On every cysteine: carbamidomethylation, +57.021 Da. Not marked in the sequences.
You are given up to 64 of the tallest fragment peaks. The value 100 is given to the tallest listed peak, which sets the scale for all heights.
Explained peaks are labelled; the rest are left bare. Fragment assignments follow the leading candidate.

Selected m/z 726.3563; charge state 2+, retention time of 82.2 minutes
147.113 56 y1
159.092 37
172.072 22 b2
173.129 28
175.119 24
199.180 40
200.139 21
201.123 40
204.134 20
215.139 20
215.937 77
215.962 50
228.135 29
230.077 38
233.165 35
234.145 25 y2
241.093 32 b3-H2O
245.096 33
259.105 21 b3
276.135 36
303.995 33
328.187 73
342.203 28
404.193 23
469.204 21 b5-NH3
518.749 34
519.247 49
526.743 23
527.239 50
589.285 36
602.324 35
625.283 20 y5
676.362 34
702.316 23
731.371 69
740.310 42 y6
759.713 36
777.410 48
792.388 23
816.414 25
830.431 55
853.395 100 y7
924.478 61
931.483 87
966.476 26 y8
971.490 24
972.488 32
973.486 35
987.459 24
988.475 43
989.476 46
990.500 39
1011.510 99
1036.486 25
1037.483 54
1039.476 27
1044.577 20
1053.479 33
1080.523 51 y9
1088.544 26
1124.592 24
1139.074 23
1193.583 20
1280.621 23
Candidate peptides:
- NGSLNIIDDFESK [0.99]
Mods: none; Formula: C62H98N16O24; Calculated mass: 1450.6940 Da; Precursor mass error: +2.8 ppm; Backbone bonds with an ion: 9 of 12; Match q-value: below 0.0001; Precursor neutral mass: 1450.698 Da; Stretches of unproven order: N1-G2, D9-E11
Probable co-eluting peptide: VDLLSFTGSTQVGK [z=2] - y2 204.134, b3 328.187, y7 676.362, y8 777.410, y9 924.478, y10 1011.510, y11 1124.592

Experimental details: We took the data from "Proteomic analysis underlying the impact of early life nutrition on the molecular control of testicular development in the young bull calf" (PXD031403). The biological material was derived from Bos taurus. Sample details: material: testes parenchyma. Proteins were digested with trypsin. Spectra from Q Exactive, fragmentation method HCD.